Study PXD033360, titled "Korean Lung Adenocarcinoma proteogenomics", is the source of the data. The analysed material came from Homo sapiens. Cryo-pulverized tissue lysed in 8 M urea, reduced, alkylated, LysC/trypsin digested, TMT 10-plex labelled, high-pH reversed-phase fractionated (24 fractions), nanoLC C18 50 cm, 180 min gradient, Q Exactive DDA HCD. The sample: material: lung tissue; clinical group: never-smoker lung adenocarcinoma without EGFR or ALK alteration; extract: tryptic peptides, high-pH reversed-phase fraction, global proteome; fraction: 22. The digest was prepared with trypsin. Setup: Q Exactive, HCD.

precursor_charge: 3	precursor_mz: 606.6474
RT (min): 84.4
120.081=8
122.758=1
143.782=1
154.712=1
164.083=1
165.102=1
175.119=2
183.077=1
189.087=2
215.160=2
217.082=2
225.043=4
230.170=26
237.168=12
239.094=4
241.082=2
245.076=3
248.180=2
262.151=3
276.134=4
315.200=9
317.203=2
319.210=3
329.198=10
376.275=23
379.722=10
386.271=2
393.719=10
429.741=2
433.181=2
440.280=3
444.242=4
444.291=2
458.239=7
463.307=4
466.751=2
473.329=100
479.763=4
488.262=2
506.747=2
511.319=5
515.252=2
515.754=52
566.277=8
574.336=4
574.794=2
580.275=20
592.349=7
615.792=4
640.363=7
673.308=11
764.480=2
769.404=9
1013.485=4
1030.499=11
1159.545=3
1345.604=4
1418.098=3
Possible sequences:
1) [TMT6plex]-RAAEEEDEADPK[TMT6plex], probability 99%
Mass error: -0.3 ppm
Share of listed intensity explained: 73%
Cleavages seen: 9 of 11
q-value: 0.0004
Source protein: Parathymosin (PTMS, P20962)
Protein positions: 81-92
Organism: Homo sapiens
Observed mass: 1816.920 Da
Ion assignments: y2 = 473.33; b7^2+ = 515.75; cleaved tag = 230.17; y1 = 376.28; b8^2+ = 580.28; y2^2+ = 237.17; b10^2+ = 673.31; b7 = 1030.50; b5^2+ = 393.72; b4^2+ = 329.20; b5-NH3 = 769.40; b6^2+ = 458.24; b4-NH3 = 640.36; b3-NH3 = 511.32; b9^2+ = 615.79; b10 = 1345.60; int(ED) = 245.08; b8 = 1159.55; b2-NH3 = 440.28; int(ED-CO) = 217.08; b7-H2O^2+ = 506.75; b1 = 386.27